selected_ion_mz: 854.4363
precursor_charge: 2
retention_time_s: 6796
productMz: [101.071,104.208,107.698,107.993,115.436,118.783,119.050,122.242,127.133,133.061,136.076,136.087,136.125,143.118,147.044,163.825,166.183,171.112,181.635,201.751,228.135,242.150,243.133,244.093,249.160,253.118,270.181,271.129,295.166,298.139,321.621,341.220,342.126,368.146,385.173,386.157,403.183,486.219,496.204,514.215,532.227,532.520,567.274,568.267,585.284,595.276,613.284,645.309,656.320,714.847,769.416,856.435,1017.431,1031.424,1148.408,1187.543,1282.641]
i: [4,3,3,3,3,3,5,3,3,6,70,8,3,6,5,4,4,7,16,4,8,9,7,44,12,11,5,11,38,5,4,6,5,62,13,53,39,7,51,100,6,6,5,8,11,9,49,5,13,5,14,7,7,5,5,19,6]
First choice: AVVGEEALSSEDLLYL
Match probability: 99%
Modifications: none
Chemical formula: C76H122N16O28
Explained intensity: 24%
Bonds covered: 8 of 15
Measured neutral mass: 1706.858 Da
Peptide ends: one end was not made by the enzyme
Marked peaks:
136.076	imm Y
143.118	a2+
171.112	b2+
270.181	b3+
295.166	y2+
567.274	b6-H2O+
585.284	b6+
656.320	b7+
769.416	b8+
856.435	b9+
1187.543	b12+
1282.641	b13-H2O+

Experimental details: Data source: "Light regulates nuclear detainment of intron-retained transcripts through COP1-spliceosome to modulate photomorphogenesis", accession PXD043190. The sample material stems from Arabidopsis thaliana. Recorded for this sample: genotype: DCS1 overexpression (YFP tag); treatment: immunoprecipitation bait DCS1 (YFP tag). Digestion enzyme: trypsin. MS/MS on Orbitrap Fusion, fragmentation by HCD.